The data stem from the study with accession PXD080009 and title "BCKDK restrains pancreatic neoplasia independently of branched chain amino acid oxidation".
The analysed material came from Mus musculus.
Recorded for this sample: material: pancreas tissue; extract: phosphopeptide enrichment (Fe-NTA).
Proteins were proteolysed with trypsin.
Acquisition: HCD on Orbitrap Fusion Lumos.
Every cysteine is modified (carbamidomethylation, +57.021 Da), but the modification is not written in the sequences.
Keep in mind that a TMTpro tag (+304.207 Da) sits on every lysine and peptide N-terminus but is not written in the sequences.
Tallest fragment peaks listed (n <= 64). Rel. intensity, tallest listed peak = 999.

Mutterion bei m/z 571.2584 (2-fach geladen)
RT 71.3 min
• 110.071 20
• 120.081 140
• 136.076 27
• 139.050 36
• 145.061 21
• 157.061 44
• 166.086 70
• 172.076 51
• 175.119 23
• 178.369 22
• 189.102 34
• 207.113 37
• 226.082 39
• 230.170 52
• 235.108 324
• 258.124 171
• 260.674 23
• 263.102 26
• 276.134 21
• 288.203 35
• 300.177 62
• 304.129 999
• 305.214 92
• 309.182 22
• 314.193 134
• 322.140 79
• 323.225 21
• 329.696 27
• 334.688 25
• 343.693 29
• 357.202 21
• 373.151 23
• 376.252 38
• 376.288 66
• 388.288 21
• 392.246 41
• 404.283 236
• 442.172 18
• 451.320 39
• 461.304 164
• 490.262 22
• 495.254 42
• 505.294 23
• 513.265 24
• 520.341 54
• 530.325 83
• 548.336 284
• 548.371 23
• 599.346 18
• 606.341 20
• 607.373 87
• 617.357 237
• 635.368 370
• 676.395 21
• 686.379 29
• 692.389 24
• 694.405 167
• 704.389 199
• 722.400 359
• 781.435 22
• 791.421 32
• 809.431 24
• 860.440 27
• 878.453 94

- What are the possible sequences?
  VGSSSSS[Phospho]F
P(correct): 98%

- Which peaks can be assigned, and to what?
  y1	166.086
b1	404.283
b2	461.304
b3	548.336
b4	635.368
b5	722.400
b6	809.431
y2-H3PO4	235.108
y3-H3PO4	322.140
b3-H2O	530.325
b4-H2O	617.357
b5-H2O	704.389
b6-H2O	791.421
b7-H3PO4	878.453
a1	376.288
a3	520.341
a4	607.373
a5	694.405
a6	781.435
internal GS	145.061
imm(F)	120.081
intact tag	305.214

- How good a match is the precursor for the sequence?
  -0.2 ppm, based on a calculated m/z of 571.2585.